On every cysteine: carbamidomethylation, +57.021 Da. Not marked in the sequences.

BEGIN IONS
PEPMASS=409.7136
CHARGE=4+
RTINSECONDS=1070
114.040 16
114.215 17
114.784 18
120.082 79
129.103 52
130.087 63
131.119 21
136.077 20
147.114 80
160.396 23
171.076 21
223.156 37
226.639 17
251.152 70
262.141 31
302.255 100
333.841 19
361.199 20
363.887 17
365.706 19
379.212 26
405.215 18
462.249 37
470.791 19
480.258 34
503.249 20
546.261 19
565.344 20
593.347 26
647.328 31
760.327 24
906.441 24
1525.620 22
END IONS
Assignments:
147.11 y1 +K
262.14 y2 +D
546.26 y4 +HF
647.33 y5 +T
906.44 y8 +STA
251.15 b2 +HL
379.21 b3 +Q
480.26 b4 +T
593.35 b5 +L
365.71 b6^2 +H
129.10 y1-H2O
130.09 y1-NH3
361.20 b3-H2O
462.25 b4-H2O
223.16 a2
405.22 p-H2O^4
120.08 immonium F
Interpretation: HLQTLHSTATHFDK, high, 99%
Chemical formula: C72H110N22O22
Calculated mass: 1634.8165 Da
Intensity explained: 63%
Bond coverage: 9 of 13
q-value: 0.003
Neutral mass: 1634.825 Da
Order not fixed by the main ion series: H1-L2, S7-A9, H11-F12

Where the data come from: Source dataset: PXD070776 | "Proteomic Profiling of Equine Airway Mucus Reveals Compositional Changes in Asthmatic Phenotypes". The specimen is from Equus caballus. The study asks how the protein composition of airway mucus changes in equine asthma. Mucus was isolated from bronchoalveolar lavage fluid of healthy horses and of horses with mild to moderate or severe asthma, mostly in technical triplicate, and quantified by label-free proteomics. Sample conditions: material: airway mucus from bronchoalveolar lavage fluid; extract: Alcian Blue precipitated mucus pellet, FASP tryptic digest. Proteins were subjected to digestion with trypsin. Spectra were acquired by HCD fragmentation; the instrument was Q Exactive HF.